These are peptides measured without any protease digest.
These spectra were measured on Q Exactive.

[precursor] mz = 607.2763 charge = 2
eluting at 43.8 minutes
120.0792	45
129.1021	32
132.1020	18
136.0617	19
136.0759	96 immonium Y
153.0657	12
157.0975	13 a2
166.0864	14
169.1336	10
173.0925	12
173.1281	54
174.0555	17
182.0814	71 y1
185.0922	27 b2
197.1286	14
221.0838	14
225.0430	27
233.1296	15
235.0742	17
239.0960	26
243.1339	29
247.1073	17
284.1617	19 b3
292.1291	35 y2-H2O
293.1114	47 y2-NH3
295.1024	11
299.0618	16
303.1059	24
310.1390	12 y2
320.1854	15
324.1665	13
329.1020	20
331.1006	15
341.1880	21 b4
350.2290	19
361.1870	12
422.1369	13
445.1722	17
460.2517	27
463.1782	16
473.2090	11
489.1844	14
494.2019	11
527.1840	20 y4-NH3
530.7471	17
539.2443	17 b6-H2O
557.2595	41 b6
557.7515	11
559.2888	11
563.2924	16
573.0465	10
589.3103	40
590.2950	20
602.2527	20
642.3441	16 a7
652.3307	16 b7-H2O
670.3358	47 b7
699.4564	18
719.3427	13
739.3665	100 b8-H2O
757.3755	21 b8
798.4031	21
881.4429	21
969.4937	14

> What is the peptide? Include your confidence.
SPVGSEISM[+15.9949]QY (confidence 0.99)

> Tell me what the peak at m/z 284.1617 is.
The ion at m/z 284.1617 is b3, corresponding to the first 3 residues (SPV), charge 1+.

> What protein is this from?
Protein AF-10 (MLLT10, P55197), residues 536 to 546.